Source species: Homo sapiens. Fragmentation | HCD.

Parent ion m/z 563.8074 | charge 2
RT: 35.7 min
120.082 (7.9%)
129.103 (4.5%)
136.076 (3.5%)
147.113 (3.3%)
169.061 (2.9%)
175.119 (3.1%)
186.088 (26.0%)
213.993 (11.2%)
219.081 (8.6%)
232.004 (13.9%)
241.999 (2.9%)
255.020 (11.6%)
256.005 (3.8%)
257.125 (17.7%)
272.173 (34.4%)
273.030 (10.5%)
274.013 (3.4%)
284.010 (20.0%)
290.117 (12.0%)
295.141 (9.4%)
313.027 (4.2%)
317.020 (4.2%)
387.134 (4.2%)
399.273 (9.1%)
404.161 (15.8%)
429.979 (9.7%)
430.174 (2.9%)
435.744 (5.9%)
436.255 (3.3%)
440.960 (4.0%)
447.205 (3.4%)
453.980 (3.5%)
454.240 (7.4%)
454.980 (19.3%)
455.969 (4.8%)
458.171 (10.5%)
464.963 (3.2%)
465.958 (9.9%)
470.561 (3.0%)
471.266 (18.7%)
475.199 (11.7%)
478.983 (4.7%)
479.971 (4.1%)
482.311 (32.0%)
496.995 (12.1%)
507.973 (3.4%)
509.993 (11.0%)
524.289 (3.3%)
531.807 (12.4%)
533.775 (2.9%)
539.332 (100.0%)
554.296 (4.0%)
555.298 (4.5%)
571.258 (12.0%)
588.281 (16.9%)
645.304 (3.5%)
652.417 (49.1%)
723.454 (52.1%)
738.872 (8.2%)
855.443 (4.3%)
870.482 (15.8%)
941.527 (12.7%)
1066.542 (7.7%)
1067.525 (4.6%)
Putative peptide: ANAM[Oxidation]ALGPLPR [0.99]
Chemical formula: C48H83N15O14S
Mass error: +3.4 ppm
Bonds covered: 8 of 10
Source protein: TNFAIP3-interacting protein 1 (TNIP1, Q15025)
Organism: Homo sapiens
Observed mass: 1125.600 Da
Assignments: 169.061 b2-NH3, 175.119 y1, 186.088 b2, 219.081 int. AM[Oxidation], 257.125 b3, 272.173 y2, 290.117 int. AM[Oxidation]A, 387.134 b4-NH3, 404.161 b4, 435.744 y8²⁺, 447.205 a5, 458.171 b5-NH3, 471.266 y9²⁺, 475.199 b5, 482.311 y4, 524.289 b6-CH4SO, 531.807 p-CH4SO²⁺, 539.332 y5, 555.298 p-NH3²⁺, 571.258 b6-NH3, 588.281 b6, 645.304 b7, 652.417 y6, 723.454 y7, 855.443 b9, 870.482 y8, 941.527 y9